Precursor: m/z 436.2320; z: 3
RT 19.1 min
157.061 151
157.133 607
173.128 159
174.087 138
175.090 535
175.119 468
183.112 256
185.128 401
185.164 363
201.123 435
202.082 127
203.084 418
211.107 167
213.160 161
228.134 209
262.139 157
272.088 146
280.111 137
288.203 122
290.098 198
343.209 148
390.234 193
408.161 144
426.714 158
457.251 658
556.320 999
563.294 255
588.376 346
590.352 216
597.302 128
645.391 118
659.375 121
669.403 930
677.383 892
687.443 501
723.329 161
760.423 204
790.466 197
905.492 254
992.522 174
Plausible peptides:
1. LNSSDISSLKDK, 0.99
Error: -2.6 ppm
Explained intensity: 25%
Backbone bonds with an ion: 9 of 11
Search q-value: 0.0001
Stretches of unproven order: S8-L9, D11-K12
Peak assignments:
  677.383 y6+
  905.492 y8+
  590.352 y5+
  228.134 b2+
  290.098 SSD internal
  790.466 y7+
  390.234 y3+
  992.522 y9+
  211.107 b2-NH3+
  262.139 y2+
  272.088 SSD-H2O internal
  597.302 y11++
  659.375 y6-H2O+
Probable co-eluting peptide: AMIVNAPR (2+), giving y1+ 175.119, b2+ 203.084, y3+ 343.209, y4+ 457.251, y5+ 556.320, y6+ 669.403

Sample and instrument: Species: Nicotiana benthamiana. Agroinfiltrated leaves; biotin-labelled proteins enriched on streptavidin beads, or GFP-fusions immunoprecipitated with anti-GFP nanobody beads; on-bead or S-trap trypsin digestion; C18 nanoLC, Q Exactive Plus positive mode, top-10 DDA. Experimental condition: material: leaf; treatment: biotin labelling; time: 2 h; extract: streptavidin enrichment of biotinylated proteins. Digestion: trypsin. Frag. method: HCD.